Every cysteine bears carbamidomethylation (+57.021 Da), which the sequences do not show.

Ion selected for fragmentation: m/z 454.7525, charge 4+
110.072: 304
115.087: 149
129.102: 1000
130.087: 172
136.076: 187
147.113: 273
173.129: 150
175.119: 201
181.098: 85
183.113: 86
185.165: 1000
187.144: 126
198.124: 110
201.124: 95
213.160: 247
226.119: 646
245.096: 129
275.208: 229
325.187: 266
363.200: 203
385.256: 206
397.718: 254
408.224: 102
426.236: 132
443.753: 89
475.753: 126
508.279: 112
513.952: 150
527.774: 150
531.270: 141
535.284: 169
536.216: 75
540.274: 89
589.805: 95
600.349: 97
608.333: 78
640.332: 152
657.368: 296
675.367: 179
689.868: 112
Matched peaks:
147.113	y1 +K
275.208	y2 +K
675.367	y6
475.753	y8²⁺ +M(ox)K
540.274	y9²⁺ +E
589.805	y10²⁺ +V
640.332	y11²⁺ +T
689.868	y12²⁺ +V
535.284	y14³⁺ +PQ
213.160	b2 +VI
129.102	y1-H2O
130.087	y1-NH3
443.753	y8-CH4SO²⁺
531.270	y9-H2O²⁺
608.333	y11-CH4SO²⁺
185.165	a2
325.187	int. PQV
426.236	int. PQVT
Best match: VIPQVTVEM(ox)KAEAEKK
Est. probability: 0.99
Theoretical neutral mass: 1814.9812 Da
Share of listed intensity explained: 54%
Bond coverage: 9 of 15
Organism: Mus musculus
Neutral mass: 1814.981 Da
Order not fixed by the main ion series: V1-I2, P3-Q4, M9-K10, A11-E14

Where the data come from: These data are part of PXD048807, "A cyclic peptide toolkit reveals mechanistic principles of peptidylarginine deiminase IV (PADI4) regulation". Sample species: Mus musculus. Protease: trypsin. Note that the data were acquired on Q Exactive with HCD fragmentation.